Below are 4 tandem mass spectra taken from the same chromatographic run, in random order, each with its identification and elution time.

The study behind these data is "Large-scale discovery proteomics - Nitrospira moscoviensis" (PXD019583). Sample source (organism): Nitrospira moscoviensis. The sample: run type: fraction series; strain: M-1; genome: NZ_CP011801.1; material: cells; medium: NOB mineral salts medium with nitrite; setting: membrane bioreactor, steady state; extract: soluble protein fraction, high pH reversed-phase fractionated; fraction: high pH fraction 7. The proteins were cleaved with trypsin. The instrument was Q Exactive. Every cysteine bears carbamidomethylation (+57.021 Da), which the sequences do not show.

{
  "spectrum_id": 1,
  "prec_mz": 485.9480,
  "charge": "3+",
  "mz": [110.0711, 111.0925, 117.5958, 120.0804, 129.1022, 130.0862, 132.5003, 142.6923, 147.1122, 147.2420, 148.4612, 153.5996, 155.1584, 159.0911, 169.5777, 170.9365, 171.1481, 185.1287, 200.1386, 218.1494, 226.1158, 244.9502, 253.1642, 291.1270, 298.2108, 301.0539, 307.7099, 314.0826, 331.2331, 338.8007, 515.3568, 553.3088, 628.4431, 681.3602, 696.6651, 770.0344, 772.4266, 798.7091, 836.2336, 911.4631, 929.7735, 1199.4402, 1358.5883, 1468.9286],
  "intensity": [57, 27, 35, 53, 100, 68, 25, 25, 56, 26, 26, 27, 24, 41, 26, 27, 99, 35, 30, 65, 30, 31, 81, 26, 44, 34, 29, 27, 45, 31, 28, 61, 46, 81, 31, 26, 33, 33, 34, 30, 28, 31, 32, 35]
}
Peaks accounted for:
mz,ion
147.1122,y1
218.1494,y2
331.2331,y3
515.3568,y5
628.4431,y6
553.3088,b5
681.3602,b7
129.1022,y1-H2O
130.0862,y1-NH3
200.1386,y2-H2O
253.1642,b2-NH3
298.2108,int. LAI
Proposed peptide: IRPGEAGM(ox)LAILAK
Probability: 0.99
Recorded at 46.6 min

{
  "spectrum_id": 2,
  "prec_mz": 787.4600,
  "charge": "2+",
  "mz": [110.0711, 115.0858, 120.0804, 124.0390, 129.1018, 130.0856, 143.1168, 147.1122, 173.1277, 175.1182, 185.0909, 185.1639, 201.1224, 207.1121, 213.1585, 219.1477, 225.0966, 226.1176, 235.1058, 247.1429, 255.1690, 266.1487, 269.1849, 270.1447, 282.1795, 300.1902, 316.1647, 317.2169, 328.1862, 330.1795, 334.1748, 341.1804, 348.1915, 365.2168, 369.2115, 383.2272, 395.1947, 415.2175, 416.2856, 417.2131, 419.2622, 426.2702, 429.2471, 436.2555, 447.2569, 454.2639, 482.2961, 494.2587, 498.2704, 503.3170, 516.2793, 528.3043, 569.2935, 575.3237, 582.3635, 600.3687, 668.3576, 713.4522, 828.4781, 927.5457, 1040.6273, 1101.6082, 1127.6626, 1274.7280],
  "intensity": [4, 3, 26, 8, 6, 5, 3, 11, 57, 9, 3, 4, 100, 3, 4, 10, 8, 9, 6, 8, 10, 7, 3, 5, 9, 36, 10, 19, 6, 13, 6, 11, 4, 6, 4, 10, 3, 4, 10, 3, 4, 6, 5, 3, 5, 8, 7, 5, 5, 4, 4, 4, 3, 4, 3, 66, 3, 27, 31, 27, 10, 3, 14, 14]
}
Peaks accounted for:
mz,ion
147.1122,y1
317.2169,y3
416.2856,y4
503.3170,y5
600.3687,y6
713.4522,y7
828.4781,y8
927.5457,y9
1040.6273,y10
1127.6626,y11
1274.7280,y12
201.1224,b2
300.1902,b3
447.2569,b4
129.1018,y1-H2O
130.0856,y1-NH3
582.3635,y6-H2O
282.1795,b3-H2O
429.2471,b4-H2O
516.2793,b5-H2O
173.1277,a2
419.2622,a4
185.0909,int. PS
185.1639,int. LV-CO
207.1121,int. FS-CO
213.1585,int. LV
219.1477,int. VF-CO
235.1058,int. FS
247.1429,int. VF
316.1647,int. VFS-H2O
328.1862,int. LVD
330.1795,int. FSL-H2O
334.1748,int. VFS
341.1804,int. PSVG
348.1915,int. FSL
415.2175,int. SLVD
454.2639,int. PSVGI
120.0804,immonium F
Proposed peptide: SLVFSLVDLPSVGIK
Probability: 0.99
Recorded at 100.6 min

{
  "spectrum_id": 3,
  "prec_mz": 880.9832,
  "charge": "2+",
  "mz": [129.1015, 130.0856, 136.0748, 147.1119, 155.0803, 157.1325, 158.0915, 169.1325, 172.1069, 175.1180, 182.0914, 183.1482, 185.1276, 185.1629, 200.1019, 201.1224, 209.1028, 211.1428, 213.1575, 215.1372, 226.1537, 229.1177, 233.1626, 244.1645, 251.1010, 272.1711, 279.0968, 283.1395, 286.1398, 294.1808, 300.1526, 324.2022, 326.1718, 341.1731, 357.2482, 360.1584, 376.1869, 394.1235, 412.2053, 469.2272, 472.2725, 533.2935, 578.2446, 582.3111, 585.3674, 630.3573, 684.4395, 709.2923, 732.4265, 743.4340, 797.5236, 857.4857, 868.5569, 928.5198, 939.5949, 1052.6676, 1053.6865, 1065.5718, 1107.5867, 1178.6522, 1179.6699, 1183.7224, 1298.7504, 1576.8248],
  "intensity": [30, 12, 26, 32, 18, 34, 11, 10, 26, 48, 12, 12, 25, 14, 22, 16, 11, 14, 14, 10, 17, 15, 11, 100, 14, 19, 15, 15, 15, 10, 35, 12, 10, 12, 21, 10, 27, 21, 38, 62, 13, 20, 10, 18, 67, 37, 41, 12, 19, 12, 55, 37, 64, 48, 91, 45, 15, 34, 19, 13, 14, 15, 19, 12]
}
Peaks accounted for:
mz,ion
175.1180,y1
585.3674,y5
684.4395,y6
797.5236,y7
868.5569,y8
939.5949,y9
1052.6676,y10
1183.7224,y11
1298.7504,y12
1576.8248,y14
185.1276,b2
300.1526,b3
578.2446,b5
709.2923,b6
158.0915,y1-NH3
157.1325,a2
360.1584,int. DML
394.1235,int. DYD
136.0748,immonium Y
Proposed peptide: AIDYDMLAAIVPLTVR
Probability: 0.99
Recorded at 102.7 min

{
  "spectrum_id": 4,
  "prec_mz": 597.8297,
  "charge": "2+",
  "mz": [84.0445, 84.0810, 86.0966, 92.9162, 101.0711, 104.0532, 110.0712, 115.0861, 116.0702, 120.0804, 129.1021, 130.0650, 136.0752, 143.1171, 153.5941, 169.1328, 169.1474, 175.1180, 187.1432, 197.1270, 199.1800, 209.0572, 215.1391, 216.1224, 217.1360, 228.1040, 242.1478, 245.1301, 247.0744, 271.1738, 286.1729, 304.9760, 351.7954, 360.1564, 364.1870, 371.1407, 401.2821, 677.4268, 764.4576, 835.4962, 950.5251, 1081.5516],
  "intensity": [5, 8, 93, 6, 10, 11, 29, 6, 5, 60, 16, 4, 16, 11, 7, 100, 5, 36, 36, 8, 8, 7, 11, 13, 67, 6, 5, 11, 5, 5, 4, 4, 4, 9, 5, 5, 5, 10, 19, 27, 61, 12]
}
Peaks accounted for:
mz,ion
175.1180,y1
401.2821,y3
677.4268,y5
764.4576,y6
835.4962,y7
950.5251,y8
1081.5516,y9
245.1301,b2
360.1564,b3
271.1738,y2-NH3
217.1360,a2
247.0744,int. MD
86.0966,immonium L/I
104.0532,immonium M
136.0752,immonium Y
Proposed peptide: LMDASYLILR
Probability: 0.99
Recorded at 74.8 min